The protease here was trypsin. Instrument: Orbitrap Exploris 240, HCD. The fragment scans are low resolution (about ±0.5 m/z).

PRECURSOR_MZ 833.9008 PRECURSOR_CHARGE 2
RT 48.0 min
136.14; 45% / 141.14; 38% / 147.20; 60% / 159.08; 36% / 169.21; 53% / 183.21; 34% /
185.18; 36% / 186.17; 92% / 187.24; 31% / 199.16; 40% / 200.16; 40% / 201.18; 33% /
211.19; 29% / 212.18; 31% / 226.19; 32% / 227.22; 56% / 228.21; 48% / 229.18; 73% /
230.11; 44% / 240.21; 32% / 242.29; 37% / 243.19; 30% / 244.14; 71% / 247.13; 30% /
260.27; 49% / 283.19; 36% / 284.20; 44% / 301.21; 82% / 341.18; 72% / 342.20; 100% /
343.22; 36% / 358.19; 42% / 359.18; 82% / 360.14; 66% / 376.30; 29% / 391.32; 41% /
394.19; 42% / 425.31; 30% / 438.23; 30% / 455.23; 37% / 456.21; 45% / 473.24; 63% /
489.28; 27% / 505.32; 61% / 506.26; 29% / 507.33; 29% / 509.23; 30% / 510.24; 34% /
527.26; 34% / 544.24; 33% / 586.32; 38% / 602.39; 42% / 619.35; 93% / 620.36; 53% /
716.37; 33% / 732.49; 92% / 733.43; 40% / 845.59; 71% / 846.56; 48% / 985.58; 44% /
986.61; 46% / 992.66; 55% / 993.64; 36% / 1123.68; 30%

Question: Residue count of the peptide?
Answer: 14 residues long.

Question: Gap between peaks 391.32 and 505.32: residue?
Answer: The observed gap, 114.00, agrees with the residue mass of asparagine (N), 114.04.

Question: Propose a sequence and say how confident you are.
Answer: ANDQDMFLLNNMLK
Conf.: 99%

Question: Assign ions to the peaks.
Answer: {"y_1": 147.20, "y_2": 260.27, "y_3": 391.32, "y_4": 505.32, "y_5": 619.35, "y_6": 732.49, "y_7": 845.59, "y_8": 992.66, "y_9": 1123.68, "b_2": 186.17, "b_3": 301.21, "b_5": 544.24, "y_2-H2O": 242.29, "b_3-H2O": 283.19, "b_3-NH3": 284.20, "b_5-NH3": 527.26, "y_6 isotope": 733.43, "y_7 isotope": 846.56, "y_8 isotope": 993.64}

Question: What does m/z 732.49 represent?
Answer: m/z 732.49 = y_6; the last 6 residues (LNNMLK), charge 1+.

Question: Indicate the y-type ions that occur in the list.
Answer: y1, y2, y3, y4, y5, y6, y7, y8 and y9.